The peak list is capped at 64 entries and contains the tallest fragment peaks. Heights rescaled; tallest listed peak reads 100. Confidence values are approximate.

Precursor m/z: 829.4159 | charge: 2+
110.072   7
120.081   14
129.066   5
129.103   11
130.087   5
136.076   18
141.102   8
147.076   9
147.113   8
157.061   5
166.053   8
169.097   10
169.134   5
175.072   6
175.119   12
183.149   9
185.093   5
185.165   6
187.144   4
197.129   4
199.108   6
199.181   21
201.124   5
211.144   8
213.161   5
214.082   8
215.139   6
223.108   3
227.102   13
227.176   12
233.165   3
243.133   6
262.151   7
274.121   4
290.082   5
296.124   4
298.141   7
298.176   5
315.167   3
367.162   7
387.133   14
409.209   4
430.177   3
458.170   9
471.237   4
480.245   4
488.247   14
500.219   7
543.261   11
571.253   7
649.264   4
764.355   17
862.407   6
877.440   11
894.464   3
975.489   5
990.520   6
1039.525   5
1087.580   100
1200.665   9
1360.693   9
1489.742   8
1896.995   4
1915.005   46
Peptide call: APEC(+57.02)LPLIFEPESR 99%
Elemental formula: C74H116N18O23S | Monoisotopic mass: 1656.8181 Da | Intensity explained: 60% | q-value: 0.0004 | Neutral mass: 1656.817 Da
Annotation: 120.081 is immonium F, 141.102 is a_2, 169.097 is b_2, 175.119 is y_1, 183.149 is int. LP-CO, 199.108 is int. PE-CO, 199.181 is int. LI-CO, 211.144 is int. LP, 227.102 is int. PE, 227.176 is int. LI, 262.151 is y_2, 274.121 is int. C(+57.02)L, 290.082 is int. EC(+57.02), 298.141 is b_3, 387.133 is int. PEC(+57.02), 430.177 is a_4, 458.170 is b_4, 488.247 is y_4, 500.219 is int. PEC(+57.02)L, 543.261 is a_5, 571.253 is b_5, 764.355 is y_6, 877.440 is y_7, 990.520 is y_8, 1087.580 is y_9, 1200.665 is y_10, 1360.693 is y_11, 1489.742 is y_12

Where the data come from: The study's record names Spodoptera frugiperda and Trichoplusia ni. Sample conditions: strain: Sf21; material: cells; extract: tryptic peptides, high pH reversed-phase prefractionated; method: MaxQuant Andromeda peak list, HCD FTMS. Proteolysis was carried out with trypsin. The peak lists were processed by MaxQuant, which moves fragments of known charge to their 1+ m/z.